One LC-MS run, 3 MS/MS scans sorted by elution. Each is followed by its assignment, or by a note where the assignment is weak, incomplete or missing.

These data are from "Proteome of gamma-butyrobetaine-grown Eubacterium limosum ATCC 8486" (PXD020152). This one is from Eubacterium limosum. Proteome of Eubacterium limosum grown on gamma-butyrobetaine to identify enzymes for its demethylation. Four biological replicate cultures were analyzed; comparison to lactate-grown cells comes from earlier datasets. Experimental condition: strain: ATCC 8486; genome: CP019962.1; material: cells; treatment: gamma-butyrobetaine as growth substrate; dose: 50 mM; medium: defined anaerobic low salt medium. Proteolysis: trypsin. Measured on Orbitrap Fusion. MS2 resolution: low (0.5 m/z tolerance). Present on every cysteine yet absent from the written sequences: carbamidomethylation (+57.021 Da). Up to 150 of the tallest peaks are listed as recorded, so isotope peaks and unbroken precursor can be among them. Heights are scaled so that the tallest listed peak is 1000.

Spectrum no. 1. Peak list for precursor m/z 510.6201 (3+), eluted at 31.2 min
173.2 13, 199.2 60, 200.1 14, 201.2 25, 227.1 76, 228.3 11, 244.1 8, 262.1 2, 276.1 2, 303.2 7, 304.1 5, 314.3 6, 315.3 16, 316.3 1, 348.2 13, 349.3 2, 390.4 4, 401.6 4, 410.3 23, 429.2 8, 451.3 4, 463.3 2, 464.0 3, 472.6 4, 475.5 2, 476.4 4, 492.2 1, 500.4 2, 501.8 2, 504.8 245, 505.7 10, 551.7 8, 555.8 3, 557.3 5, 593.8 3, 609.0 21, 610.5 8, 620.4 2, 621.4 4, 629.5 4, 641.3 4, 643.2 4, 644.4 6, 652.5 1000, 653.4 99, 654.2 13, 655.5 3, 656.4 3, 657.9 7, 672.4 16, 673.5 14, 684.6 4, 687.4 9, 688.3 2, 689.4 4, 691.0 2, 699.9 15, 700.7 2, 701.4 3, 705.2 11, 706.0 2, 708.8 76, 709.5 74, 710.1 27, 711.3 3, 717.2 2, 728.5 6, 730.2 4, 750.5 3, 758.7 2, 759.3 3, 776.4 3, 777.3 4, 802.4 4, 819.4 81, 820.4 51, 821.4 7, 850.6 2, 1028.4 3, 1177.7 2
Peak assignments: 199.2 = a2; 227.1 = b2; 504.8 = p-H2O(3+); 609.0 = y11(2+); 652.5 = y12(2+); 708.8 = y13(2+)
Peptide: ILSDAEVLDALKDK (prob. 0.60)
Neutral mass: 1528.838 Da

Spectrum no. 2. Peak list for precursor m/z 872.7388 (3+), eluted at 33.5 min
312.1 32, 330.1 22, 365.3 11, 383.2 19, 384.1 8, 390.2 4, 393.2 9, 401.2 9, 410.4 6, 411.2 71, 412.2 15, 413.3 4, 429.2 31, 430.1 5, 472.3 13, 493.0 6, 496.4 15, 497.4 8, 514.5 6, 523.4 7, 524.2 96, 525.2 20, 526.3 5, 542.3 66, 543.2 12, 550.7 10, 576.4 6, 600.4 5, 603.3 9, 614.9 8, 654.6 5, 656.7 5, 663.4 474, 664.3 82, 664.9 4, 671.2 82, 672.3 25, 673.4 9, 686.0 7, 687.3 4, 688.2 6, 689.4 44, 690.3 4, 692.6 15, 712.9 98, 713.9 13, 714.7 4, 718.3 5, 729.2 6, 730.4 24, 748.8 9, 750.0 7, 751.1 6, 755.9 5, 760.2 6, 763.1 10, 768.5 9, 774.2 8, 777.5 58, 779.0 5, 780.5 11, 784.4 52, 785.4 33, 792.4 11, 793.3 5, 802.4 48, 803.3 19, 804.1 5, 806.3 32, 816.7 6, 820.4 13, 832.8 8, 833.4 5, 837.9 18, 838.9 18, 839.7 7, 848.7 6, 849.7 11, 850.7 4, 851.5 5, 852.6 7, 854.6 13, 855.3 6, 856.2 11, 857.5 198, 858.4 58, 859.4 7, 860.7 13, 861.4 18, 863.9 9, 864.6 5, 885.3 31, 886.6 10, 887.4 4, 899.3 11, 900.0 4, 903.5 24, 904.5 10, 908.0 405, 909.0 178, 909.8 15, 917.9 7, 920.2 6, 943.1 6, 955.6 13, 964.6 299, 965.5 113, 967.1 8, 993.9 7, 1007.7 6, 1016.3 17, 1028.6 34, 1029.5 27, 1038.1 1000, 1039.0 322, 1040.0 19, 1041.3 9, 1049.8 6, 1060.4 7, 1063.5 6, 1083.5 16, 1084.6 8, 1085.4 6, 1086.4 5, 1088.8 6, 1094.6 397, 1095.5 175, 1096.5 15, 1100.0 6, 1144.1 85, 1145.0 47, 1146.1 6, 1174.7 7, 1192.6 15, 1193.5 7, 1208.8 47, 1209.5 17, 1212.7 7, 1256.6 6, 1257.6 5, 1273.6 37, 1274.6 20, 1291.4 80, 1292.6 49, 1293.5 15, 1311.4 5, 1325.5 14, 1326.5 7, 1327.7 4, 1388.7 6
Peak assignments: 312.1 = b3-H2O; 330.1 = b3; 411.2 = b4-H2O; 412.2 = b4-H2O 13C; 429.2 = b4; 430.1 = b4 13C; 524.2 = b5-H2O; 525.2 = b5-H2O 13C; 542.3 = b5; 543.2 = b5 13C; 663.4 = y11(2+); 671.2 = b6-H2O; 672.3 = b6-H2O 13C; 689.4 = b6; 690.3 = b6 13C; 712.9 = y12(2+); 777.5 = y13(2+); 784.4 = b7-H2O; 785.4 = b7-H2O 13C; 802.4 = b7; 803.3 = b7 13C; 806.3 = y20(3+); 857.5 = y14(2+); 885.3 = b8-H2O; 903.5 = b8; 904.5 = b8 13C; 908.0 = y15(2+); 964.6 = y16(2+); 1038.1 = y17(2+); 1094.6 = y18(2+); 1144.1 = y19(2+); 1208.8 = y20(2+); 1273.6 = b11-H2O; 1274.6 = b11-H2O 13C; 1291.4 = b11; 1292.6 = b11 13C
Peptide: EAEVIFITCEVPEDDEHMPSLR (prob. 0.99)
Calculated monoisotopic mass: 2615.1884 Da | Intensity explained: 67% | Neutral mass: 2615.195 Da

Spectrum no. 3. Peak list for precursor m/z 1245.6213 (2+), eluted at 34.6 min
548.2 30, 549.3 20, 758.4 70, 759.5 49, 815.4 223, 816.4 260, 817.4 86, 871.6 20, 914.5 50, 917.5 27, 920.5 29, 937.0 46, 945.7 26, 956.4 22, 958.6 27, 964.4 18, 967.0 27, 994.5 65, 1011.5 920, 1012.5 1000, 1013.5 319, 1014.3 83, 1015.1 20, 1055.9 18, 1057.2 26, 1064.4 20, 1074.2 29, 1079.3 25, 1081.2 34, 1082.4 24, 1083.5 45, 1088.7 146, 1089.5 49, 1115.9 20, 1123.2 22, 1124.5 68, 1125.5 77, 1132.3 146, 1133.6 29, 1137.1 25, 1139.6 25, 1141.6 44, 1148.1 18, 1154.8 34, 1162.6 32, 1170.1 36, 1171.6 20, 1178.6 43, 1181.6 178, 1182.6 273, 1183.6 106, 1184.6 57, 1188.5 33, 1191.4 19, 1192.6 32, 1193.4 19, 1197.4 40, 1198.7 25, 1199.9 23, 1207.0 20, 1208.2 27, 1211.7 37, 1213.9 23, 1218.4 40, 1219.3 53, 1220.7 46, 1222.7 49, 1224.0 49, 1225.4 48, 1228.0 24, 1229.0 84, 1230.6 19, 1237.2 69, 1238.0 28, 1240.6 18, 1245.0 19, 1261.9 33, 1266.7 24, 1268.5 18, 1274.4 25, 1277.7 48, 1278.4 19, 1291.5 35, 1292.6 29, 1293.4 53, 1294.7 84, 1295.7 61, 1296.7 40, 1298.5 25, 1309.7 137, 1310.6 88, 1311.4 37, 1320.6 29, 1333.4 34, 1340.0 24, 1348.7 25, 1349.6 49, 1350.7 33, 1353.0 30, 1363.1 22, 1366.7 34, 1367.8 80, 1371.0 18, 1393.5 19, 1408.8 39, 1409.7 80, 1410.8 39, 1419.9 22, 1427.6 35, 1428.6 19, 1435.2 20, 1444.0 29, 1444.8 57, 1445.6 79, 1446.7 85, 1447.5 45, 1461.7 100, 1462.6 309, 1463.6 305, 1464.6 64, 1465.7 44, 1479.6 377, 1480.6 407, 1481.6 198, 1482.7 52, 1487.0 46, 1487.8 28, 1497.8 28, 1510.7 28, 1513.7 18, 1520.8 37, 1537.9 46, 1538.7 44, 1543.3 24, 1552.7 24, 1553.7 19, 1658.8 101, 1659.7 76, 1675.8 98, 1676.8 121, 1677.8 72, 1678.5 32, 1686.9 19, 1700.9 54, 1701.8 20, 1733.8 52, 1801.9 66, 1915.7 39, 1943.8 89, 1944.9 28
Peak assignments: 758.4 = y7; 815.4 = y8; 914.5 = y9; 994.5 = y10-NH3; 1011.5 = y10; 1124.5 = y11; 1178.6 = b10-H2O; 1181.6 = y12; 1277.7 = y13-NH3; 1291.5 = b11-H2O; 1294.7 = y13; 1295.7 = y13 13C; 1309.7 = b11; 1310.6 = b11 13C; 1348.7 = b12-H2O; 1349.6 = b12-NH3; 1350.7 = b12-NH3 13C; 1366.7 = b12; 1408.8 = y14; 1461.7 = b13-H2O; 1462.6 = b13-NH3; 1463.6 = b13-NH3 13C; 1479.6 = b13; 1480.6 = b13 13C; 1658.8 = b15-NH3; 1659.7 = b15-NH3 13C; 1675.8 = b15; 1676.8 = b15 13C; 1801.9 = a17
Peptide: IDSPYNTYQNLGLPVGPICSPGK (prob. 0.90)
Calculated monoisotopic mass: 2489.2261 Da | Intensity explained: 39% | Neutral mass: 2489.228 Da